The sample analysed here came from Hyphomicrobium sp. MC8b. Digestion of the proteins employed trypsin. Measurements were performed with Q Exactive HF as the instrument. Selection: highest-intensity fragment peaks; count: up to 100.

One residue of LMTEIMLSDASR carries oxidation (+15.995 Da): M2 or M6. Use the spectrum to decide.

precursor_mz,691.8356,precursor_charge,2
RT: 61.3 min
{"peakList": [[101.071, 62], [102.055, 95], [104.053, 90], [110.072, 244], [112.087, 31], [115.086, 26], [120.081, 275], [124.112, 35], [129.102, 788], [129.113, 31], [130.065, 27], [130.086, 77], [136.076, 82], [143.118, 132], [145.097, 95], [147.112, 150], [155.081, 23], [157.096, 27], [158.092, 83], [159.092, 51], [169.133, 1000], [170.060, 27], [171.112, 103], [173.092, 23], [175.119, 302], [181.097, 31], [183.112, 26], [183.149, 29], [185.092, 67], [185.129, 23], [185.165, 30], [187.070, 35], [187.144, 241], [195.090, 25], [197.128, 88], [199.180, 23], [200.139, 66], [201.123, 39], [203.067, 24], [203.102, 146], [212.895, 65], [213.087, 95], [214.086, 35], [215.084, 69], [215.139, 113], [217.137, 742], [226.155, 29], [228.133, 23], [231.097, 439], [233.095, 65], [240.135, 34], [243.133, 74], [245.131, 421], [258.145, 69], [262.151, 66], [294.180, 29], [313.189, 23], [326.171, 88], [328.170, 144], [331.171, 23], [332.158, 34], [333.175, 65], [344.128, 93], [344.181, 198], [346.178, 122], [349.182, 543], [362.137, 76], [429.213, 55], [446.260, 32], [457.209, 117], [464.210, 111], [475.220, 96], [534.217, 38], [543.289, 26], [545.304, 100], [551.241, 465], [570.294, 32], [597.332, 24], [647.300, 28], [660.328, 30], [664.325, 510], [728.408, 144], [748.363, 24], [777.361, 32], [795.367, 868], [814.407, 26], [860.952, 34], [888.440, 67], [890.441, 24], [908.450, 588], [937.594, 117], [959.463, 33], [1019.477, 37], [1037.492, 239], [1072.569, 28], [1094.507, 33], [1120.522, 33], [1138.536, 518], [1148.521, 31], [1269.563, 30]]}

Looking at y7 at 795.367, y8 at 908.450 and y10 at 1138.536, the match is with M6, not with M2. Localized to M6: LMTEIM(ox)LSDASR.

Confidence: 99%
Explained peaks: y7 = 795.367; a2 = 217.137; y8 = 908.450; y10 = 1138.536; b2 = 245.131; y1 = 175.119; y9 = 1037.492; internal TEI = 344.181; b3-H2O = 328.170; b3 = 346.178; b4-H2O = 457.209; b4 = 475.220; imm(E) = 102.055; internal MTE-H2O = 344.128; imm(M) = 104.053; internal TEI-H2O = 326.171; y1-NH3 = 158.092; internal MTE = 362.137; y2 = 262.151; y9-H2O = 1019.477; y10-H2O = 1120.522; y7-H2O = 777.361; b5-H2O = 570.294; imm(R-NH3) = 112.087; imm(R) = 129.113; y8-H2O = 890.441